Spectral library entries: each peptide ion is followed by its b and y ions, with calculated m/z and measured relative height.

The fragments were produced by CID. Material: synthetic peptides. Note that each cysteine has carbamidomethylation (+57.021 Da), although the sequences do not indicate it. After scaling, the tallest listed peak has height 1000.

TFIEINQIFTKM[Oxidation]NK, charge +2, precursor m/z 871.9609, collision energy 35
362.207  83 b3
408.191  250 y3
491.250  333 b4
536.286  167 y4
604.334  167 b5
626.840  333 y10^2+
637.334  500 y5
668.369  167 b11^2+
691.361  417 y11^2+
718.377  83 b6
741.887  167 b12^2+
747.903  1000 y12^2+
784.402  833 y6
798.908  250 b13^2+
821.437  167 y13^2+
846.436  333 b7
897.486  333 y7
959.520  333 b8
1025.545  333 y8
1106.588  167 b9
1139.588  917 y9
1207.636  167 b10
1252.672  500 y10
1335.731  83 b11
1381.714  333 y11
1482.766  167 b12
1596.809  83 b13

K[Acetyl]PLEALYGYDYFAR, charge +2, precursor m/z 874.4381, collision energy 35
268.166  40 b2
381.250  210 b3
393.224  40 y3
429.242  10 b7^2+
510.292  220 b4
539.284  10 b9^2+
556.288  350 y4
581.329  180 b5
671.315  190 y5
694.413  300 b6
740.859  30 y12^2+
789.385  160 y13^2+
834.378  180 y6
857.477  300 b7
891.400  980 y7
914.498  50 b8
1054.463  1000 y8
1077.562  60 b9
1167.547  510 y9
1192.589  190 b10
1238.584  590 y10
1355.652  30 b11
1367.627  290 y11
1480.711  170 y12
1502.720  20 b12
1573.757  20 b13
1577.763  70 y13

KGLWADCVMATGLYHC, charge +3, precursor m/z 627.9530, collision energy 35
179.048  30 y1
299.208  10 b3
316.107  120 y2
336.179  10 b6^2+
375.666  150 y6^2+
411.184  100 y7^2+
416.195  70 b7^2+
465.729  210 b8^2+
476.704  120 y8^2+
479.171  620 y3
485.287  80 b4
526.239  30 y9^2+
531.249  370 b9^2+
556.324  90 b5
566.768  580 b10^2+
592.255  360 y4
606.254  50 y10^2+
617.291  930 b11^2+
645.802  120 b12^2+
649.276  1000 y5
671.351  60 b6
699.286  10 y12^2+
702.344  760 b13^2+
750.324  510 y6
783.876  270 b14^2+
792.326  20 y13^2+
821.361  380 y7
831.382  240 b7
852.405  800 b15^2+
877.378  10 y15^2+
930.450  640 b8
952.402  150 y8
1061.491  180 b9
1132.528  60 b10

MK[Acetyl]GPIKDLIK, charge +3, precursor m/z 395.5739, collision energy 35
147.113  70 y1
228.617  10 b4^2+
260.197  20 y2
285.159  20 b5^2+
302.153  110 b2
308.705  40 y5^2+
349.207  10 b6^2+
359.175  30 b3
373.281  90 y3
406.720  80 b7^2+
413.773  20 y7^2+
442.284  710 y8^2+
456.228  10 b4
463.262  70 b8^2+
488.308  190 y4
519.804  30 b9^2+
527.337  1000 y9^2+
569.312  120 b5
616.403  60 y5
925.518  50 b8

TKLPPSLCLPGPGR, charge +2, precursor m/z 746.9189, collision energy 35
230.150  30 b2
343.234  70 b3
483.267  70 y5
505.789  10 b9^2+
527.279  30 y10^2+
537.340  10 b5
554.315  10 b10^2+
575.805  1000 y11^2+
582.826  30 b11^2+
596.352  30 y6
624.372  120 b6
631.352  20 b12^2+
632.348  250 y12^2+
659.863  20 b13^2+
696.395  20 y13^2+
737.456  420 b7
756.382  20 y7
869.466  20 y8
956.498  30 y9
1010.570  30 b9
1053.551  80 y10
1150.604  380 y11
1263.688  60 y12